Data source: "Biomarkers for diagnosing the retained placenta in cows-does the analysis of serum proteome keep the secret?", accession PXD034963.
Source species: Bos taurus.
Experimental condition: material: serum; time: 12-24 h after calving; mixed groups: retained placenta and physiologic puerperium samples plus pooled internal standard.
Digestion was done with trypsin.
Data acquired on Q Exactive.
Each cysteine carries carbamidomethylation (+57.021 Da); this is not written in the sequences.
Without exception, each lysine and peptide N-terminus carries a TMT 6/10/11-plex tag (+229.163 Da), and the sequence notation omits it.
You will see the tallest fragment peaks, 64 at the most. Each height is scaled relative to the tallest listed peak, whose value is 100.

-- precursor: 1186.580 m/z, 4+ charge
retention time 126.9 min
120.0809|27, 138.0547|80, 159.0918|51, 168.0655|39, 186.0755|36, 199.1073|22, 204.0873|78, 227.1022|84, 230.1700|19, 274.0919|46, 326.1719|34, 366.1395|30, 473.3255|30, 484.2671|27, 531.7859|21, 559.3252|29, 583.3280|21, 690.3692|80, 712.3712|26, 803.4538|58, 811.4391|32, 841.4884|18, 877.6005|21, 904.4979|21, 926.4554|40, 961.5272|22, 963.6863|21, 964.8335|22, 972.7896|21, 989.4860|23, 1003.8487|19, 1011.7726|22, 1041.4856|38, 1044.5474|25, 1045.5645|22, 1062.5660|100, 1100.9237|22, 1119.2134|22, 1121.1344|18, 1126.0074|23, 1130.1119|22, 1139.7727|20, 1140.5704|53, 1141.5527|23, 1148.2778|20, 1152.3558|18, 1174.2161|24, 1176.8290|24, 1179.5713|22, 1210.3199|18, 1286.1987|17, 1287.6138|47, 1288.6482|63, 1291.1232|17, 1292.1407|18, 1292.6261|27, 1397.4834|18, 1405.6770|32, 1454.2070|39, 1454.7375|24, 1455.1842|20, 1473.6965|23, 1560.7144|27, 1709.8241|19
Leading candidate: DTLMITGTPEVTCVVVN[Deamidated]VGHDNPEVQFSWFVDDVEVHTAR [speculative]; else DTLMITGTPEVTCVVVNVGHDNPEVQFSWFVDDVEVHTAR via the M+1 peak [speculative]; else DTLMITGTPEVTCVVVNVGHDN[Deamidated]PEVQFSWFVDDVEVHTAR [speculative]
Ions assigned under the best match: [(484.2671, "y4"), (583.3280, "y5"), (712.3712, "y6"), (811.4391, "y7"), (926.4554, "y8"), (1041.4856, "y9"), (1140.5704, "y10"), (1287.6138, "y11"), (1473.6965, "y12"), (1560.7144, "y13"), (559.3252, "b3"), (690.3692, "b4"), (803.4538, "b5"), (904.4979, "b6"), (961.5272, "b7"), (1062.5660, "b8"), (1288.6482, "b10"), (1292.1407, "b22++"), (1454.7375, "b25++"), (1044.5474, "b8-H2O"), (199.1073, "int. TP"), (227.1022, "int. PE"), (326.1719, "int. PEV"), (120.0809, "immonium F"), (159.0918, "immonium W"), (230.1700, "intact tag")]